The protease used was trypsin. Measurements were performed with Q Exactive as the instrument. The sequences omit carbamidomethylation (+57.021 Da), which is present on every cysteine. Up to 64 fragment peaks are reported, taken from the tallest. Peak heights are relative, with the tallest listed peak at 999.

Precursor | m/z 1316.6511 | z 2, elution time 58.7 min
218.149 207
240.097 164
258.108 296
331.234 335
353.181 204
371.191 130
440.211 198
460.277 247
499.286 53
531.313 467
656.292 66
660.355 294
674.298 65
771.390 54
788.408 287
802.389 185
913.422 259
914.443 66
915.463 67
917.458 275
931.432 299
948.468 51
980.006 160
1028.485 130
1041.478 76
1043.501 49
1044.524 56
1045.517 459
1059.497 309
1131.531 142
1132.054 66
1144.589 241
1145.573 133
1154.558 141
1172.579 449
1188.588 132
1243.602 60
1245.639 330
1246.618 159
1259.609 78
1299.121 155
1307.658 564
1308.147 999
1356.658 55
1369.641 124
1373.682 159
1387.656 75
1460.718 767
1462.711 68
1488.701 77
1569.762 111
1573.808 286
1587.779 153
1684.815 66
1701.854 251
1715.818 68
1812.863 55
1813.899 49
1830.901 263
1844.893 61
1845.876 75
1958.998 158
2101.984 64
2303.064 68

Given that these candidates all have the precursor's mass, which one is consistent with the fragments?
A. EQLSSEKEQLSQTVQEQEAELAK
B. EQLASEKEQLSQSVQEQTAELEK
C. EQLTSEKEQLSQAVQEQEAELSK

A = EQLSSEKEQLSQTVQEQEAELAK.

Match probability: 99%
Ion assignments: 218.149 -> y2 | 240.097 -> b2-18 | 258.108 -> b2 | 331.234 -> y3 | 353.181 -> b3-18 | 371.191 -> b3 | 440.211 -> b4-18 | 460.277 -> y4 | 499.286 -> internal-KEQL | 531.313 -> y5 | 656.292 -> b6-18 | 660.355 -> y6 | 674.298 -> b6 | 771.390 -> y7-17 | 788.408 -> y7 | 802.389 -> b7 | 913.422 -> b8-18 | 914.443 -> b16-17^2 | 917.458 -> y8 | 931.432 -> b8 | 980.006 -> y17^2 | 1028.485 -> y9-17 | 1041.478 -> b9-18 | 1044.524 -> y18^2 | 1045.517 -> y9 | 1059.497 -> b9 | 1144.589 -> y10 | 1154.558 -> b10-18 | 1172.579 -> b10 | 1243.602 -> b22^2 | 1245.639 -> y11 | 1259.609 -> b11 | 1307.658 -> prec-18^2 | 1308.147 -> prec-17^2 | 1356.658 -> y12-17 | 1369.641 -> b12-18 | 1373.682 -> y12 | 1387.656 -> b12 | 1460.718 -> y13 | 1488.701 -> b13 | 1569.762 -> b14-18 | 1573.808 -> y14 | 1587.779 -> b14 | 1684.815 -> y15-17 | 1701.854 -> y15 | 1715.818 -> b15 | 1812.863 -> y16-18 | 1813.899 -> y16-17 | 1830.901 -> y16 | 1844.893 -> b16 | 1958.998 -> y17 | 2101.984 -> b18